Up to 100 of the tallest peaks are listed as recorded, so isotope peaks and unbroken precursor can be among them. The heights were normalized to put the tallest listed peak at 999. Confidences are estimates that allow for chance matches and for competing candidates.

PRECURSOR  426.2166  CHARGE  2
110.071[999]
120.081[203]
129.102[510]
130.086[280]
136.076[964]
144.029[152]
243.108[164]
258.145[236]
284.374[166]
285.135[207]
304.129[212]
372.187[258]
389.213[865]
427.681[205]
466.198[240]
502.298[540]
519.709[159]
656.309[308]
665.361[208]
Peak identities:
* 389.213 = y_3 +NQK
* 502.298 = y_4 +I
* 665.361 = y_5 +Y
* 129.102 = y_1-H2O
* 130.086 = y_1-NH3
* 258.145 = y_2-NH3
* 372.187 = y_3-NH3
* 243.108 = NQ internal
* 136.076 = imm Y
Best candidate: EGYINQK
Posterior probability: 98%
Competing matches: none
Backbone bonds with an ion: 3 of 6
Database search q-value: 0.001
Precursor neutral mass: 850.419 Da

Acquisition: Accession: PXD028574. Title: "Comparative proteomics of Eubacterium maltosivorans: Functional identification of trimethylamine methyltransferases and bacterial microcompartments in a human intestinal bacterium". Organism(s): Eubacterium maltosivorans. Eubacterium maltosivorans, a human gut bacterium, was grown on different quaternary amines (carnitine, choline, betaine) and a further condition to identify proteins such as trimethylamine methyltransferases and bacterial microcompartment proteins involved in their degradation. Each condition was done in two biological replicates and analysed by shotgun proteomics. Recorded for this sample: material: cells; medium: basal medium with 2.5 g/L peptone and 2.5 g/L yeast extract; treatment: carnitine; dose: 20 mM; time: late exponential phase. The digesting enzyme was trypsin. Data were collected with HCD fragmentation on Orbitrap Exploris 480.